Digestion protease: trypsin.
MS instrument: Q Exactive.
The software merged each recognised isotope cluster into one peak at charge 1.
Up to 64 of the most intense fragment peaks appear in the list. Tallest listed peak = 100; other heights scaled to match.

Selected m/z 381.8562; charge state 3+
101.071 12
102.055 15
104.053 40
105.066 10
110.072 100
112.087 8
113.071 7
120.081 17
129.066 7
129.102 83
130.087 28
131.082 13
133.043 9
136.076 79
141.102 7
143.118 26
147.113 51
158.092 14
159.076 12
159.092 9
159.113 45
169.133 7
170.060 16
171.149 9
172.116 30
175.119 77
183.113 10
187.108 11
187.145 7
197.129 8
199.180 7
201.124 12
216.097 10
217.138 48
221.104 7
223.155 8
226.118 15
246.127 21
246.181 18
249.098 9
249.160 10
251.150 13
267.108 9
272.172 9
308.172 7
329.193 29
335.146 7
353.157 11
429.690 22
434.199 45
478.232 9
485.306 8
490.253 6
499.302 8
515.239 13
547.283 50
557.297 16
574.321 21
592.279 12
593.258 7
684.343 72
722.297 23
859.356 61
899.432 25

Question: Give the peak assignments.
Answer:
175.119  y1
434.199  y4
547.283  y5
684.343  y6
899.432  y8
158.092  y1-NH3
217.138  a2
335.146  SQH-H2O internal
353.157  SQH internal
101.071  immonium Q
104.053  immonium M
110.072  immonium H
112.087  immonium R-NH3

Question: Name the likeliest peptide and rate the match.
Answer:
1. MISQHLSGDR (0.99)

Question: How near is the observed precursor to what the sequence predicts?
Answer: Theoretical m/z 381.8574; mass error -3.0 ppm.

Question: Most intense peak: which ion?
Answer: The signal at m/z 110.072 corresponds to immonium H, namely the immonium ion of histidine.

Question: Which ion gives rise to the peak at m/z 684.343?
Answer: m/z 684.343 corresponds to y6, i.e. the last 6 residues (HLSGDR), charge 1+.